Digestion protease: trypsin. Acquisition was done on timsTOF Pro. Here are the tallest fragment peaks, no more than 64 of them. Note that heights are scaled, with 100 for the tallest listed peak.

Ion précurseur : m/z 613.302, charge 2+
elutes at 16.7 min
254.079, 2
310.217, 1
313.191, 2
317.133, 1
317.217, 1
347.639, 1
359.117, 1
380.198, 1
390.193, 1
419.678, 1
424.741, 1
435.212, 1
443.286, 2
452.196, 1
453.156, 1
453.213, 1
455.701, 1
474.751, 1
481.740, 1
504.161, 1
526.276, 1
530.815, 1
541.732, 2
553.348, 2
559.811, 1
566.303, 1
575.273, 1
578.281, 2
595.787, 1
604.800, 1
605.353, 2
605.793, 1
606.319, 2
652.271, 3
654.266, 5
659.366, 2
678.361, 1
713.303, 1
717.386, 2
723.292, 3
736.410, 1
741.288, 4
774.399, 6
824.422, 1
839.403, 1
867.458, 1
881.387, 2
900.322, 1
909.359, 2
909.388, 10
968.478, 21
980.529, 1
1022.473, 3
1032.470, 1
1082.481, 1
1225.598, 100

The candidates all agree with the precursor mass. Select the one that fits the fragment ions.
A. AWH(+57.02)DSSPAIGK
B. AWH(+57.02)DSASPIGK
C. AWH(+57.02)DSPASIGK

A. Compare the matched b and y ions: 10 for A, 8 for B and 8 for C.

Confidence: strong, 90%
Assignments: y3 = 317.217; y7 = 659.366; y8 = 774.399; y9 = 968.478; b3 = 452.196; b5 = 654.266; b6 = 741.288; b7^2 = 419.678; b8 = 909.388; b9 = 1022.473; b6-H2O = 723.292; a6 = 713.303; a8 = 881.387; precursor-NH3^2 = 604.800; precursor = 1225.598